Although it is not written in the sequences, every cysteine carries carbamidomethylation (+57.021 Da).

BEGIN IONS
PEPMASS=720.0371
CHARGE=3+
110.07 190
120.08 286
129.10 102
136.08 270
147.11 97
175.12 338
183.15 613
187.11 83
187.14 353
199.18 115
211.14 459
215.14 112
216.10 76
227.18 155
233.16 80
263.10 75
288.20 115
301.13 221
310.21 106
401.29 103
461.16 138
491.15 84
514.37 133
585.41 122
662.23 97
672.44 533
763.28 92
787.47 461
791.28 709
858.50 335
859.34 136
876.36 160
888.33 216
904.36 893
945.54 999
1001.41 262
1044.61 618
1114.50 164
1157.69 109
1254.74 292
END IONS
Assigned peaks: 175.12 y1; 288.20 y2; 401.29 y3; 514.37 y4; 585.41 y5; 672.44 y6; 787.47 y7; 858.50 y8; 945.54 y9; 1044.61 y10; 1157.69 y11; 1254.74 y12; 301.13 b2; 461.16 b3; 662.23 b5; 791.28 b6; 904.36 b7; 1001.41 b8; 1114.50 b9; 763.28 a6; 876.36 a7; 183.15 int(LP-CO); 187.11 int(VS); 199.18 int(LL-CO); 211.14 int(LP); 227.18 int(LL); 310.21 int(PIV); 491.15 int(CSNE); 110.07 imm(H); 136.08 imm(Y)
Proposed peptide: YHCSNELPIVSADSALLLR
Match confidence: 99%
Calculated mass: 2157.0888 Da | Intensity explained: 85% | Bonds covered: 16 of 18 | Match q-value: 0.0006 | Residues whose order the peaks leave open: Y1-H2, S4-N5

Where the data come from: The study covers Spodoptera frugiperda and Trichoplusia ni. Recorded for this sample: strain: Sf21; material: cells; extract: tryptic peptides, high pH reversed-phase prefractionated; method: MaxQuant Andromeda peak list, HCD FTMS. Cleaved with trypsin. Multiply charged fragments may be listed at their singly charged m/z, since the data were charge-deconvoluted.